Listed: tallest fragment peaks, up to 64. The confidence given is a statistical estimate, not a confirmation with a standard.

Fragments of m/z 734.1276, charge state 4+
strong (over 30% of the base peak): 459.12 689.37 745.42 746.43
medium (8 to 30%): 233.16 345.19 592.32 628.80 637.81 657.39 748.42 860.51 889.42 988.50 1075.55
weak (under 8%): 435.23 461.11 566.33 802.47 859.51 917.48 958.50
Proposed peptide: KFNAQANDVANTVVLC(cam)ISADLPFAQAR [0.90]
Modifications: carbamidomethylation on C16
Calculated mass: 2932.4865 Da
Precursor error: -1.8 ppm
Share of listed intensity explained: 50%
Bonds covered: 7 of 26
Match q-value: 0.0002
Precursor neutral mass: 2932.481 Da
Peak identities:
y6+ 689.37
y6++ 345.19
y10+ 1075.55
b8+ 889.42
y5+ 592.32
b12++ 637.81
b12-H2O++ 628.80
y8+ 917.48
y7+ 802.47

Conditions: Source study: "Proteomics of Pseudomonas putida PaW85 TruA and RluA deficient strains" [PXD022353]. The sample originates from Pseudomonas putida KT2440. Experimental condition: strain: PaW85 (KT2440 isogenic); material: whole cells; genotype: rluA deletion; medium: M9 glucose + casamino acids; time: mid-log phase. Protein digestion was performed with trypsin. What were the spectra measured on? LTQ Orbitrap XL.